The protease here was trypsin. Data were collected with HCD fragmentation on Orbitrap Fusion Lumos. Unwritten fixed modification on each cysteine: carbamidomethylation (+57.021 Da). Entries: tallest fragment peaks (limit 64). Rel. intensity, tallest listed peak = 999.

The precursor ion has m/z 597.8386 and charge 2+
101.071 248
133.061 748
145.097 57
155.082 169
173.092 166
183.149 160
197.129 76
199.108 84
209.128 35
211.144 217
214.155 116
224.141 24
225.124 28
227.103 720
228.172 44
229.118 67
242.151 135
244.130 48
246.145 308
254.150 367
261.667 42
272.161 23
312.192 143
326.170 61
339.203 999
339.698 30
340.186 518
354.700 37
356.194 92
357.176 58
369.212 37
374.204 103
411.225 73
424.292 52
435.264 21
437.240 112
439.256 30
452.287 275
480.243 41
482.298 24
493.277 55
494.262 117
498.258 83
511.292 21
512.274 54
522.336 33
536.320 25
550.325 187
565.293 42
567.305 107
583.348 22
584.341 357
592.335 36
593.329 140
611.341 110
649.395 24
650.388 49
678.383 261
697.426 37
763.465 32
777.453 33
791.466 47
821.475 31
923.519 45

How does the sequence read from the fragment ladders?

Charge 2+ and m/z 597.8386 put the neutral mass of the precursor at 1193.663 Da.

Reading the y ions from the C-terminus, with water plus a proton (19.018) as the start:
y1 133.061: +114.043 = N
y2 246.145: +113.084 = L/I
y3 374.204: +128.059 = Q
y5 584.341: +210.137 = a mass that would fit L/I + P
y6 697.426: +113.085 = L/I
y8 923.519: +226.093 = a mass that would fit E + P
From the end of the y ladder to the whole peptide (MH+): 271.15 = unidentified residues

b ladder (N-terminus first), start = proton (1.007):
b2 173.092: +172.085 = a mass that would fit A + T
b3 272.161: +99.069 = V
b4 369.212: +97.051 = P
b5 498.258: +129.046 = E
b6 611.341: +113.083 = L/I
b8 821.475: +210.134 = a mass that would fit L/I + P
Step from the last b ion to MH+ less water: 355.18 = unidentified residues

That gives <gap 172.085>VPEL<gap 210.134>QLN; these steps do not settle the rest. Each L may be isoleucine.

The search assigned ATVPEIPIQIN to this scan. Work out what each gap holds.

172.085 = AT (calculated 172.085)
210.134 = PI (calculated 210.137)
Calculated mass 1193.666 Da; observed 1193.663 Da.

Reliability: 0.99
Labelled peaks:
int(PIQ) 339.203
y(1) 133.061
int(PEI) 340.186
b(3)-H2O 254.150
y(5) 584.341
y(2) 246.145
int(IPIQ) 452.287
int(PEIPIQ) 678.383
Q immonium 101.071
int(PEIPI) 550.325
b(2)-H2O 155.082
b(2) 173.092
b(6)-H2O 593.329
int(PEIP) 437.240
b(6) 611.341
y(3) 374.204
y(3)-H2O 356.194
b(5) 498.258
y(2)-NH3 229.118
int(VPE) 326.170
y(3)-NH3 357.176
a(2) 145.097
y(8) 923.519
b(5)-H2O 480.243
y(6) 697.426
b(4) 369.212
b(8) 821.475
int(VPEI) 439.256
b(3) 272.161
a(6) 583.348